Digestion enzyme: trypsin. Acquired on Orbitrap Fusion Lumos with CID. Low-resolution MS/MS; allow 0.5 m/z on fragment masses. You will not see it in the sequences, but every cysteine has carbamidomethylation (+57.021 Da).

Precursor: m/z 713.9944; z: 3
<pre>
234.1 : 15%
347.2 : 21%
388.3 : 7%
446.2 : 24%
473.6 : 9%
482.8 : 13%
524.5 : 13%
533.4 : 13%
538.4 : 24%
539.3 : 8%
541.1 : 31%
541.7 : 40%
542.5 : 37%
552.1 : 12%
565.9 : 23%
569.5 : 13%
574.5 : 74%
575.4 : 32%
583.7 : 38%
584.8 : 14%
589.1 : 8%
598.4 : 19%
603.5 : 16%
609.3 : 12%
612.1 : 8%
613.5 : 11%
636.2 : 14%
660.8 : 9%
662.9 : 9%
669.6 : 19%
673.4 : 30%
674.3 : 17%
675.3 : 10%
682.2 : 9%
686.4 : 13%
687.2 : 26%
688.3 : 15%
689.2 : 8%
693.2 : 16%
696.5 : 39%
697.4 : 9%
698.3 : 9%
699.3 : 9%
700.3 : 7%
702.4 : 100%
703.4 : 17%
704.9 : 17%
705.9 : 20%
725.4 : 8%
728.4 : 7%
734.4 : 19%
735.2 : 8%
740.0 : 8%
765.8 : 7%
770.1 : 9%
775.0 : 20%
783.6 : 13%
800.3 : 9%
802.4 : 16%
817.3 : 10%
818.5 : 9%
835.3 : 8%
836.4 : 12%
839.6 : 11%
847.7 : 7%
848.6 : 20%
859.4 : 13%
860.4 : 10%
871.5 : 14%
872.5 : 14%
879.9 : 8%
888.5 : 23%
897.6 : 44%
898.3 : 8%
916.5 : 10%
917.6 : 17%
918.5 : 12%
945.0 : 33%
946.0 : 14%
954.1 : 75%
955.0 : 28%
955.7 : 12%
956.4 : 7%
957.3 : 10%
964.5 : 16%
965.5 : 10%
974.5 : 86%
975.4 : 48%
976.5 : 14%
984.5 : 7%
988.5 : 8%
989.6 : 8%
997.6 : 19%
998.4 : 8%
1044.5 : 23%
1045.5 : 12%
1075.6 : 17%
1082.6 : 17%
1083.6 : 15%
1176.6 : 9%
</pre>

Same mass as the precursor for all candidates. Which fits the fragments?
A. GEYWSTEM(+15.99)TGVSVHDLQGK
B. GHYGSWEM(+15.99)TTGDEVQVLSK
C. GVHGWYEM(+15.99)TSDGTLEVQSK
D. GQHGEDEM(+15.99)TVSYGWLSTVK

B
The b and y ions that match come to 4 for A, 26 for B, 8 for C and 4 for D.

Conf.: 0.99
Assigned peaks: y9 974.5 | b17^2 954.1 | y5 574.5 | y9 isotope 975.4 | b16^2 897.6 | b10^2 583.7 | b17-18^2 945.0 | y5 isotope 575.4 | y6 673.4 | y4 446.2 | y10^2 538.4 | y3 347.2 | b18^2 997.6 | b13^2 734.4 | y8 917.6 | y10 1075.6 | b8 or y17-18^2 964.5 | y7 802.4 | y2 234.1 | b9^2 533.4 | b8^2 482.8 | y8 isotope 918.5 | b7 817.3 | y11 1176.6 | b13-18^2 725.4 | b11^2 612.1 | b18-18^2 988.5 | y11^2 589.1 | y9-18 956.4 | b15^2 847.7